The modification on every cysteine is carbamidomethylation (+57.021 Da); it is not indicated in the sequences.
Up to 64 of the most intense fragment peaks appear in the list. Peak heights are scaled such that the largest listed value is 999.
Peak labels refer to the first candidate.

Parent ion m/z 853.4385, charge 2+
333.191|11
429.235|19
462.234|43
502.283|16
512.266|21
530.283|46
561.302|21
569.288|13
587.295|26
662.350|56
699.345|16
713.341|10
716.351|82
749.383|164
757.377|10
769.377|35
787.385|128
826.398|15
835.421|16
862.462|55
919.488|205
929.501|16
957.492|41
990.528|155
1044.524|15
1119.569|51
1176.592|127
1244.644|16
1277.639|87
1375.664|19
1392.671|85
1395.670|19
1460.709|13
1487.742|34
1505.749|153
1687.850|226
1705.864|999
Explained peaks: y3 (333.191), y4 (462.234), y5 (561.302), y6 (662.350), y7 (749.383), y8 (862.462), y9 (919.488), y10 (990.528), y11 (1119.569), y12 (1176.592), y13 (1277.639), y14 (1392.671), y15 (1505.749), b4 (429.235), b5 (530.283), b7 (716.351), b8 (787.385), b10 (957.492), b11 (1044.524), b13 (1244.644), y15-H2O (1487.742), b8-H2O (769.377), b9-H2O (826.398), a10 (929.501), parent (1705.864)
Leading candidate: SLLDTGEAGLSTVEASR
Estimated confidence: confident
Modified residues: none; Molecular formula: C70H120N20O29; Theoretical neutral mass: 1704.8530 Da; Precursor mass error: +5.5 ppm; Backbone bonds with an ion: 13 of 16; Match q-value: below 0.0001; Precursor neutral mass: 1704.862 Da; Order not fixed by the main ion series: S1-L2, A15-R17

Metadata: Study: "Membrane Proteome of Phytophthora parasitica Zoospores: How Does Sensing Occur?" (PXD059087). Source organism: Phytophthora nicotianae. Experimental condition: material: zoospore flagella membrane fraction; time: zoospore stage; medium: V8 liquid medium, then 2% water agar for 7 days, zoospores released in water; extract: membrane-enriched (Mem-PER), SDS-PAGE gel band in-gel tryptic digest. Proteins were subjected to digestion with trypsin. Instrument for these spectra: timsTOF Pro.